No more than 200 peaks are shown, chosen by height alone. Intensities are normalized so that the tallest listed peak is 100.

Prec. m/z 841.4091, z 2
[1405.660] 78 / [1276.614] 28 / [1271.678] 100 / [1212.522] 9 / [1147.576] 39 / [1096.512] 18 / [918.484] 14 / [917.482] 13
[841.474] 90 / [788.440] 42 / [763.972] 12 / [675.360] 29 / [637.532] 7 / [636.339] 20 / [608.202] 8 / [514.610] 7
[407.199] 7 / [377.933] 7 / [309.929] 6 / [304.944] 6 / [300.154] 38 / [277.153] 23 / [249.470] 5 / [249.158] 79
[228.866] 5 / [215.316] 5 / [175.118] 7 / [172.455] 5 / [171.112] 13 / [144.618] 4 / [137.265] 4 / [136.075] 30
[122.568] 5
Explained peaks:
y1 175.118
y6 675.360
y7 788.440
y8 917.482
y10 1147.576
y11 1276.614
y12 1405.660
b2 277.153
a2 249.158
imm Y 136.075
y8 iso1 918.484
Putative peptide: YIEETEELAMNALR (99%)
Modifications: none; Bonds covered: 7 of 13; Order not shown by the fragments: Y1-I2, T5-E6, A9-L13

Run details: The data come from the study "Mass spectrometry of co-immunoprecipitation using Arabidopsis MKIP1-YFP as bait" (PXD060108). The sample originates from Arabidopsis thaliana. The sample: strain: Col-0; extract: anti-YFP co-immunoprecipitate. The sample was digested using trypsin. The data come from Q Exactive. Processing: isotope clusters collapsed and converted to charge 1; other peaks left as measured.